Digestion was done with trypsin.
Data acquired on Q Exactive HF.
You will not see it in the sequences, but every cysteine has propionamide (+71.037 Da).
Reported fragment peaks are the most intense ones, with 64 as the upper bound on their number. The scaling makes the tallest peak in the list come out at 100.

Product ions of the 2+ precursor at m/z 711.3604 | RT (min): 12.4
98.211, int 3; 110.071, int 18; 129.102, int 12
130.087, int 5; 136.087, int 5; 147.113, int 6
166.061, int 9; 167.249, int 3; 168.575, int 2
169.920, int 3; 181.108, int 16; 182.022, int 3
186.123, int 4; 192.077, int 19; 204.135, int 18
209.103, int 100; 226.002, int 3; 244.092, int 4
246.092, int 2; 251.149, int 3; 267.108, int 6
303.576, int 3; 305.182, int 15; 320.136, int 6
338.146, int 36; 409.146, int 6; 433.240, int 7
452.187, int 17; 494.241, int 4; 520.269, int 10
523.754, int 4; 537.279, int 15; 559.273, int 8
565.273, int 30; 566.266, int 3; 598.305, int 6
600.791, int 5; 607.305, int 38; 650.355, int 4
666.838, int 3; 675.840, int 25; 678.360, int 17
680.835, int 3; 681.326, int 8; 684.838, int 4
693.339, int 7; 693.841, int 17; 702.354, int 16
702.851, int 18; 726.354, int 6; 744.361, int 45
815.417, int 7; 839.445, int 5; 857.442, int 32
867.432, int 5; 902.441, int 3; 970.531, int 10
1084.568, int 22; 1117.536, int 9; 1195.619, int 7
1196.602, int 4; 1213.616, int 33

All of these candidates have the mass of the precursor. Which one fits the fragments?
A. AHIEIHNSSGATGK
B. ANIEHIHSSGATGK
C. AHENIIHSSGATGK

C; AHENIIHSSGATGK.

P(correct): 0.99
Fragment matches: 147.113 [y1]; 204.135 [y2]; 305.182 [y3]; 433.240 [y5]; 520.269 [y6]; 607.305 [y7]; 744.361 [y8]; 857.442 [y9]; 970.531 [y10]; 1084.568 [y11]; 1213.616 [y12]; 675.840 [y13^2]; 209.103 [b2]; 338.146 [b3]; 452.187 [b4]; 565.273 [b5]; 678.360 [b6]; 815.417 [b7]; 902.441 [b8]; 523.754 [b10^2]; 1117.536 [b11]; 559.273 [b11^2]; 129.102 [y1-H2O]; 130.087 [y1-NH3]; 186.123 [y2-H2O]; 726.354 [y8-H2O]; 839.445 [y9-H2O]; 1195.619 [y12-H2O]; 1196.602 [y12-NH3]; 598.305 [y12-H2O^2]; 666.838 [y13-H2O^2]; 320.136 [b3-H2O]; 600.791 [b12-H2O^2]; 181.108 [a2]; 537.279 [a5]; 702.354 [prec-H2O^2]; 702.851 [prec-NH3^2]; 244.092 [int(EN)]; 251.149 [int(IH)]; 267.108 [int(HE)]; 110.071 [immonium H]